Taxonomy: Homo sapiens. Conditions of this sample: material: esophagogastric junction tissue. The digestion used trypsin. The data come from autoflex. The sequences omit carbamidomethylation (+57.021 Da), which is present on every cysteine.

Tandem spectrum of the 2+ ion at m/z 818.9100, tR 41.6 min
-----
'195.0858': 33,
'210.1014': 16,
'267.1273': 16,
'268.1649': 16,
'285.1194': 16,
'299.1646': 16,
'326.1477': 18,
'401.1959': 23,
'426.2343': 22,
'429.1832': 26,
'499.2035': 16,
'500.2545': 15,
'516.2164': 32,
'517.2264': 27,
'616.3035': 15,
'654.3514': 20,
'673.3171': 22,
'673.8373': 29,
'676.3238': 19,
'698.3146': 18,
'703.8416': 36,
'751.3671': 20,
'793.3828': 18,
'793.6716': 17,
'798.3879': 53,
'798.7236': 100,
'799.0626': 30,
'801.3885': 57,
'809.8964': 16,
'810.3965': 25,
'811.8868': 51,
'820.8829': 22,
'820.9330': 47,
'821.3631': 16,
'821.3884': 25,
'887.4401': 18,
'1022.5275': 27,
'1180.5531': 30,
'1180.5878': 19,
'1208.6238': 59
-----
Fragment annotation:
  751.37 y6
  1022.53 y9
  1208.62 y11
  195.09 b2
  429.18 b4
  516.22 b5
  698.31 b7-H2O
  809.90 precursor-H2O(2+)
  810.40 precursor-NH3(2+)
Candidate: GHAYSVTGIDQVSFR
Confidence in the match: strong
Mods: none | Calculated mass: 1635.8005 Da | Share of listed intensity explained: 23% | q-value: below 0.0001 | Source protein: Calpain-9 (CAPN9, O14815) | Species: Homo sapiens | Measured neutral mass: 1635.805 Da | Order not shown by the fragments: G1-H2, A3-Y4, T7-I9, D10-R15